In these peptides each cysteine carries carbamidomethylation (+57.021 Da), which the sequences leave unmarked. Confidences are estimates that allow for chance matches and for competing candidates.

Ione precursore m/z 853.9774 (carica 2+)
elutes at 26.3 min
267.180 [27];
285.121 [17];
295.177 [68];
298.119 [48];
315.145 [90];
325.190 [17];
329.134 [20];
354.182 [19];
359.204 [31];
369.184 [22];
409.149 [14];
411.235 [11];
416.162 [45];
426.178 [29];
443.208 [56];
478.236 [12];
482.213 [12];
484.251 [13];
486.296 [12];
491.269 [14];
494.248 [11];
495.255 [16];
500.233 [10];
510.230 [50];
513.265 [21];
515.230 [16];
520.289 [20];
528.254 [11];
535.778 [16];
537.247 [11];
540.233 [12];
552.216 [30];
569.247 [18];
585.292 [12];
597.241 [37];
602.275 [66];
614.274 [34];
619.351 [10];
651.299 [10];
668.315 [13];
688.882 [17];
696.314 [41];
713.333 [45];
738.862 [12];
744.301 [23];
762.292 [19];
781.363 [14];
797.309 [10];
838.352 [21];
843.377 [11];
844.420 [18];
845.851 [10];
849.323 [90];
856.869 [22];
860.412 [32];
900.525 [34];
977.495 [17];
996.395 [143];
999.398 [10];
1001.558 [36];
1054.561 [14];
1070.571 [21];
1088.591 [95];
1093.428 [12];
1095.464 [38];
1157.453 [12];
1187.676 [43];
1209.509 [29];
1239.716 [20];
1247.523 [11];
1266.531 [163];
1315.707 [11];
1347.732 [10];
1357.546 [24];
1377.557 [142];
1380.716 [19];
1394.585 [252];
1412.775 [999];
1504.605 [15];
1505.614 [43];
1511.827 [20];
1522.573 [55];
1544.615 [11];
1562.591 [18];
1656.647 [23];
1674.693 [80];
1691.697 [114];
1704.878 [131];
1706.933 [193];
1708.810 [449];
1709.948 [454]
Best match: no confident match
Measured neutral mass: 1705.940 Da

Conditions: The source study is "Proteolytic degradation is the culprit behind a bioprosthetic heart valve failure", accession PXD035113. The specimen is from Homo sapiens. Digested with trypsin. Note that the instrument was maXis.